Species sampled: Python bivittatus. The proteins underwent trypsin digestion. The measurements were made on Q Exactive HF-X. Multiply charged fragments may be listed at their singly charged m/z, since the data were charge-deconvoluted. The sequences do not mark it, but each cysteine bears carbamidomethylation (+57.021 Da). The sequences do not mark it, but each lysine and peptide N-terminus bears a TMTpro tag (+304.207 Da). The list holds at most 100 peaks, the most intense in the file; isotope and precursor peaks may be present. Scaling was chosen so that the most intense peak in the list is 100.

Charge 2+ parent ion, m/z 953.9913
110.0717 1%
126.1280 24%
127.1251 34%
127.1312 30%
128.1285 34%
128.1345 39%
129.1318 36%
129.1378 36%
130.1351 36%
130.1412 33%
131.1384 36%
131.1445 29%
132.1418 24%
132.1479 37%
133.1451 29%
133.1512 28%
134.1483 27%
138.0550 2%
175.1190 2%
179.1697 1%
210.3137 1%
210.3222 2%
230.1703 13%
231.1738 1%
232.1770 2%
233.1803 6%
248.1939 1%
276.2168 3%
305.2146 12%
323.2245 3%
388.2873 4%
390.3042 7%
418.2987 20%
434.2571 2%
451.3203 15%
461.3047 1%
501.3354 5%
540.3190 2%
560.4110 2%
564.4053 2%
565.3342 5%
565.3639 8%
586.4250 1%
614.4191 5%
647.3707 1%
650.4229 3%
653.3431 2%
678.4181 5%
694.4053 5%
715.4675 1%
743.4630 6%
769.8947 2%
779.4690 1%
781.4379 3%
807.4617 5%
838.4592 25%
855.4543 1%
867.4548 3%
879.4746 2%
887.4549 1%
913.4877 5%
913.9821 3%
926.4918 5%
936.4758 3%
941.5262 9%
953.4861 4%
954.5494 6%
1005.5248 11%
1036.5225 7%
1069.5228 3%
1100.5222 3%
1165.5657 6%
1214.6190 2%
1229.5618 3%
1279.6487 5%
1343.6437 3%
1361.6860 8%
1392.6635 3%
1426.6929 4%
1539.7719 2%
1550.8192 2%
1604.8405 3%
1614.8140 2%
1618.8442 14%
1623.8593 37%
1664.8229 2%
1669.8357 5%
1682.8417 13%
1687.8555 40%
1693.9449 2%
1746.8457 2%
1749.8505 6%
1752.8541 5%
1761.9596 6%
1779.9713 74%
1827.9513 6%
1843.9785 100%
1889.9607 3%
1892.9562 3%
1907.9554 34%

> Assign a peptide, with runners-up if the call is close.
LM[Oxidation]IEM[Oxidation]DGSENK
Probability: 0.99

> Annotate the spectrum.
126.1280 is reporter ion; 127.1251 is reporter ion; 127.1312 is reporter ion; 128.1285 is reporter ion; 128.1345 is reporter ion; 129.1318 is reporter ion; 129.1378 is reporter ion; 130.1351 is reporter ion; 130.1412 is reporter ion; 131.1384 is reporter ion; 131.1445 is reporter ion; 132.1418 is reporter ion; 132.1479 is reporter ion; 133.1451 is reporter ion; 133.1512 is reporter ion; 134.1483 is reporter ion; 305.2146 is tag ion; 390.3042 is a1; 418.2987 is b1; 451.3203 is y1; 501.3354 is b2-CH4SO; 565.3342 is b2; 565.3639 is y2; 614.4191 is b3-CH4SO; 650.4229 is a3; 678.4181 is b3; 694.4053 is y3; 743.4630 is b4-CH4SO; 779.4690 is a4; 781.4379 is y4; 807.4617 is b4; 838.4592 is y5; 1005.5248 is b6-CH4SO; 1036.5225 is y7-CH4SO; 1069.5228 is b6; 1100.5222 is y7; 1165.5657 is y8-CH4SO; 1229.5618 is y8; 1392.6635 is b10-CH4SO

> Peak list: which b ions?
b1, b2, b3, b4 and b6.

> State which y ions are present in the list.
y1, y2, y3, y4, y5, y7 and y8.

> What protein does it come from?
phosphopyruvate hydratase (LOC103066218, A0A9F5MZE3), residues 124 to 134.